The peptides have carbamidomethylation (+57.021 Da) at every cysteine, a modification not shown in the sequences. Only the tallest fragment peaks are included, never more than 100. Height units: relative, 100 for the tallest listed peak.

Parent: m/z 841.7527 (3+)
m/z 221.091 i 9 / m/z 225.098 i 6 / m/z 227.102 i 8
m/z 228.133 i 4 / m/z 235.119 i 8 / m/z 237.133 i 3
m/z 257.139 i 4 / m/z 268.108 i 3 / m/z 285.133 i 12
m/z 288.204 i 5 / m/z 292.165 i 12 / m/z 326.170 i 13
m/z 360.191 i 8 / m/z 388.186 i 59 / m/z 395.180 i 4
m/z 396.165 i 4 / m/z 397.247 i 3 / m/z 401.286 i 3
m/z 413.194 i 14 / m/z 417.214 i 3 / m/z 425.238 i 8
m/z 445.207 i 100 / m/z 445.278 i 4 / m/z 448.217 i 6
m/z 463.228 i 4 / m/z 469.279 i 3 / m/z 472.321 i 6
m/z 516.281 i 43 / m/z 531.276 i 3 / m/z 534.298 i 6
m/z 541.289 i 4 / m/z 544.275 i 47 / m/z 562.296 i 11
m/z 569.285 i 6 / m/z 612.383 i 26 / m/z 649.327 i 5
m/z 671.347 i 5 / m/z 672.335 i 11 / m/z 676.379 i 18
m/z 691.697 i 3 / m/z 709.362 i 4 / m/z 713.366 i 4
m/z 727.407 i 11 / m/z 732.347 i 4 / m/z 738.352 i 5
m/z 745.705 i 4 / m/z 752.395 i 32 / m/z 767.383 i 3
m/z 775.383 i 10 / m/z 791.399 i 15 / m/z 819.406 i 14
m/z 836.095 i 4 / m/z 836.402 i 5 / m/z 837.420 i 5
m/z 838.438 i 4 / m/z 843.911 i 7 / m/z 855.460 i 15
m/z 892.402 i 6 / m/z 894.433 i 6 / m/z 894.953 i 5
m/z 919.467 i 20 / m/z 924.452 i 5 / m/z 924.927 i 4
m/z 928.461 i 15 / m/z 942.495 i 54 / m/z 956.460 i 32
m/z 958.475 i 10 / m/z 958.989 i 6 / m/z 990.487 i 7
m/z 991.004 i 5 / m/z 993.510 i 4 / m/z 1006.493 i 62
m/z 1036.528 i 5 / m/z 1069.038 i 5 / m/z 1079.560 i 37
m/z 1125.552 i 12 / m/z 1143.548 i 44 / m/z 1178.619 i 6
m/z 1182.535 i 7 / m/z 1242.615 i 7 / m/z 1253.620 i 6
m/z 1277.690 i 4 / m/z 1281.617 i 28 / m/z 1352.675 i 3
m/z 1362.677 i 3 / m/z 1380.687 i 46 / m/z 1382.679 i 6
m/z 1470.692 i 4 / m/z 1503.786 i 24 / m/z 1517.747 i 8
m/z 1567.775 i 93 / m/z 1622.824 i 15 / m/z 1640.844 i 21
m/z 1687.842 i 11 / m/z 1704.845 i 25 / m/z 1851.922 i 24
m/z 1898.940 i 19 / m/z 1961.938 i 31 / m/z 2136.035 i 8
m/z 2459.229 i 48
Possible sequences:
1. [Gln->pyro-Glu]-QLYGVQFHPEVVHSQDGM[Oxidation]ALIR - secure
Modifications: cyclisation to pyroglutamate on the N-terminus and oxidation on M18
Calculated mass: 2522.2376 Da
Explained intensity: 81%
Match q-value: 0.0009
From protein: GMP synthase [glutamine-hydrolyzing] (guaA, B1XLR5)
Order not fixed by the main ion series: Q1-Y3, P9-E10, G17-M18, I21-R22
Peak assignments:
mz,ion
221.091,internal-YG
225.098,internal-HS
227.102,internal-PE
228.133,internal-VQ
235.119,internal-HP
237.133,internal-VH
257.139,internal-FH-28
285.133,internal-FH
288.204,y2
326.170,internal-PEV
360.191,a3
388.186,b3
401.286,y3
413.194,internal-QFH
417.214,a4
425.238,internal-PEVV
445.207,b4
448.217,internal-YGVQ
463.228,internal-HPEV
472.321,y4
516.281,a5
544.275,b5
562.296,internal-PEVVH
612.383,y6-64
649.327,internal-PEVVHS
671.347,y12^2
672.335,b6
676.379,y6
727.407,y7-64
775.383,y14-18^2
791.399,y7
819.406,b7
843.911,y15-18^2
855.460,y8-64
919.467,y8
924.452,b16^2
928.461,a8
942.495,y9-64
956.460,b8
990.487,y17^2
1006.493,y9
1079.560,y10-64
1125.552,y10-18
1143.548,y10
1178.619,y11-64
1182.535,b10
1242.615,y11
1253.620,a11
1277.690,y12-64
1281.617,b11
1362.677,b12-18
1380.687,b12
1503.786,y14-64
1517.747,b13
1567.775,y14
1640.844,y15-64
1687.842,y15-17
1704.845,y15
1851.922,y16
1961.938,y17-18
2136.035,y19

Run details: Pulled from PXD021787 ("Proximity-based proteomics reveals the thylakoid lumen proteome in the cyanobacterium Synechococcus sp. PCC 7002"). Species listed for the study: Synechococcus sp. and Picosynechococcus sp. PCC 7002. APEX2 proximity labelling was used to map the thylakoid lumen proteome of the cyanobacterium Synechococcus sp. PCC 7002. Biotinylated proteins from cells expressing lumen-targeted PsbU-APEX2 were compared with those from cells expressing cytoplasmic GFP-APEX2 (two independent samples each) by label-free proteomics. Conditions of this sample: strain: PCC 7002; material: cells; medium: A+ medium, 37 °C, continuous light; treatment: biotin-phenol 2.5 mM 30 min then H2O2 10 mM 1 min (APEX2 labelling); extract: streptavidin enrichment of biotinylated proteins, on-bead trypsin digest. Digestion enzyme: trypsin. The data come from Q Exactive HF-X. Processing: isotope clusters collapsed and converted to charge 1; other peaks left as measured.